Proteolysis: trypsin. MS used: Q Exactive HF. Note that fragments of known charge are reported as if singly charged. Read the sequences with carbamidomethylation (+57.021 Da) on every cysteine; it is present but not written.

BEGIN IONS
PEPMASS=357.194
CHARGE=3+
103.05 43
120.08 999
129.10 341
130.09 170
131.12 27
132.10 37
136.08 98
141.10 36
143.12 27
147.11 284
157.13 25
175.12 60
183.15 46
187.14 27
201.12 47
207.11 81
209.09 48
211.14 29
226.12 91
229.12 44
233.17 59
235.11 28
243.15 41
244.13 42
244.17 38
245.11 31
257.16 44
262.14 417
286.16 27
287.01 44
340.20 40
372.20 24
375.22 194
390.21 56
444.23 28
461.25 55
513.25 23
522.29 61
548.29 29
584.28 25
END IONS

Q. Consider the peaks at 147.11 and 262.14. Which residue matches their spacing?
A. That is a gap of 115.03, so it matches aspartate (D) (residue mass 115.03).

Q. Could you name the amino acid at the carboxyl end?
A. The residue is lysine (K).

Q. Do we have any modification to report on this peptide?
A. None to report.

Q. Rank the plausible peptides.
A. NKFASFIDK
Probability: 0.99

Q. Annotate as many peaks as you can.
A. {"120.08": "immonium F", "129.10": "y1-H2O+", "130.09": "y1-NH3+", "147.11": "y1+", "201.12": "int ID-CO", "207.11": "int SF-CO", "226.12": "b2-NH3+", "229.12": "int ID", "235.11": "int SF", "243.15": "b2+", "244.13": "y2-H2O+", "245.11": "y2-NH3+", "262.14": "y2+", "372.20": "b3-H2O+", "375.22": "y3+", "390.21": "b3+", "444.23": "b4-NH3+", "461.25": "b4+", "522.29": "y4+", "548.29": "b5+"}

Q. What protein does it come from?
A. Keratin, type II cytoskeletal 73 (Krt73, Q6NXH9), residues 140 to 148 (shared; other genes: 20).

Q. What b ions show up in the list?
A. b2, b3, b4 and b5.

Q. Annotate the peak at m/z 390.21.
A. You are looking at b3+ at m/z 390.21, which corresponds to the first 3 residues (NKF), charge 1+.